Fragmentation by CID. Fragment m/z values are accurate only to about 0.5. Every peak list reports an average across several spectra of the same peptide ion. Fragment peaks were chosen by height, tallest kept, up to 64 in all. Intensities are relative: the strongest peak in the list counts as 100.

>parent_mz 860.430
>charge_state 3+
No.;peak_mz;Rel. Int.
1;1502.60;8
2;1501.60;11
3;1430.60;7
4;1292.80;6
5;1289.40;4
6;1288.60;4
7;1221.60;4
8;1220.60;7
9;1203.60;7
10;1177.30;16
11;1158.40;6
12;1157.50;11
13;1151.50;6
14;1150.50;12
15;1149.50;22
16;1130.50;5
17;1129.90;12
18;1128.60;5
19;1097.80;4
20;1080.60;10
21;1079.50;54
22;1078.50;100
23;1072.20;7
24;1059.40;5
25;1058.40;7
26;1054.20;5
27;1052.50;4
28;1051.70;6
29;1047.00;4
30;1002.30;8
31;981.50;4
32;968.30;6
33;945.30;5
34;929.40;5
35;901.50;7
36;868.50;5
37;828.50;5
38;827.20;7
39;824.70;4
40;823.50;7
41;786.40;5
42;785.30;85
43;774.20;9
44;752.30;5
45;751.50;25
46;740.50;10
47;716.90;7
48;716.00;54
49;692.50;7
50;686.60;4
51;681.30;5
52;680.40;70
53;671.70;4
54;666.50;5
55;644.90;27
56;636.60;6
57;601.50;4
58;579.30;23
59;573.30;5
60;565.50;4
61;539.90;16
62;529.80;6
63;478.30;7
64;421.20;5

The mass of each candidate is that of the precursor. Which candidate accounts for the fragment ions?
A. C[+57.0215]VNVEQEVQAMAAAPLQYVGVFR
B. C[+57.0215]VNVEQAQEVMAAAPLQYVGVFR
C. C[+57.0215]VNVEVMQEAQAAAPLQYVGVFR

B = C[+57.0215]VNVEQAQEVMAAAPLQYVGVFR. Match counts for b and y ions: 14 for A, 16 for B and 13 for C.

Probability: 0.99
Peak annotations: y3 at 421.20, y4 at 478.30, y9²⁺ at 539.90, b10²⁺ at 579.30, b11²⁺ at 644.90, b12²⁺ at 680.40, b13²⁺ at 716.00, y6 at 740.50, b14²⁺ at 751.50, y7 at 868.50, b8 at 929.40, y8 at 981.50, b18²⁺ at 1002.30, b19²⁺ at 1051.70, y19²⁺ at 1054.20, b9 at 1058.40, b9 M+1 at 1059.40, y9 at 1078.50, y9 M+1 at 1079.50, b21²⁺ at 1129.90, y10 at 1149.50, y10 M+1 at 1150.50, b10 at 1157.50, b10 M+1 at 1158.40, y11 at 1220.60, y11 M+1 at 1221.60, b11 at 1288.60, b11 M+1 at 1289.40, b13 at 1430.60, b14 at 1501.60, b14 M+1 at 1502.60